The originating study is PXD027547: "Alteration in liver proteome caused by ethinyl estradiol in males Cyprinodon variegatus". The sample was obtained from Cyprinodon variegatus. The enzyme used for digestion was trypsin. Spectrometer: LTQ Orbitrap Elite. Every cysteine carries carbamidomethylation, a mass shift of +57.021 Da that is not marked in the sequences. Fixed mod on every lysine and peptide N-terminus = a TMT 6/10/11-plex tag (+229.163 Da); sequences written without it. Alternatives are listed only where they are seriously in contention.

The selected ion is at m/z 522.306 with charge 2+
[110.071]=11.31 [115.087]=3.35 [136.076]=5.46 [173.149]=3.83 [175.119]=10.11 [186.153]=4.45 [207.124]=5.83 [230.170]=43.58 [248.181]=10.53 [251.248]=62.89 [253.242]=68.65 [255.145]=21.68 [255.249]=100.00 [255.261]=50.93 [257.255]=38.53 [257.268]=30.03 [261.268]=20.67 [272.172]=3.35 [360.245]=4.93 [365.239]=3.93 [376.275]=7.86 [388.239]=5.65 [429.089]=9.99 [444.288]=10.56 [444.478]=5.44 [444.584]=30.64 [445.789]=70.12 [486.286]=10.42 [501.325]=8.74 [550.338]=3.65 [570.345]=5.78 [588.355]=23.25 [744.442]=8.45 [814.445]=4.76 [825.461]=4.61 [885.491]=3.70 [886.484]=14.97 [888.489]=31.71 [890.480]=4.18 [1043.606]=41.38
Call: GTLSPSPR, probability 0.90
Modified residues: only the fixed ones
Matched intensity: 21%
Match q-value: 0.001
Protein: OCIA domain-containing protein 1 (OCIAD1, A0A3Q2EFX9)
Position in protein: 66-73
Order not shown by the fragments: G1-T2, P5-S6
Peak labels:
[110.071]=11.31 [?] [115.087]=3.35 [?] [136.076]=5.46 [?] [173.149]=3.83 [?] [175.119]=10.11 [y1] [186.153]=4.45 [?] [207.124]=5.83 [?] [230.170]=43.58 [cleaved tag] [248.181]=10.53 [?] [251.248]=62.89 [?] [253.242]=68.65 [?] [255.145]=21.68 [y2-NH3] [255.249]=100.00 [?] [255.261]=50.93 [?] [257.255]=38.53 [?] [257.268]=30.03 [?] [261.268]=20.67 [?] [272.172]=3.35 [y2] [360.245]=4.93 [a2] [365.239]=3.93 [?] [376.275]=7.86 [?] [388.239]=5.65 [b2] [429.089]=9.99 [?] [444.288]=10.56 [?] [444.478]=5.44 [?] [444.584]=30.64 [?] [445.789]=70.12 [?] [486.286]=10.42 [?] [501.325]=8.74 [b3] [550.338]=3.65 [?] [570.345]=5.78 [b4-H2O] [588.355]=23.25 [b4] [744.442]=8.45 [?] [814.445]=4.76 [?] [825.461]=4.61 [?] [885.491]=3.70 [?] [886.484]=14.97 [?] [888.489]=31.71 [?] [890.480]=4.18 [?] [1043.606]=41.38 [precursor]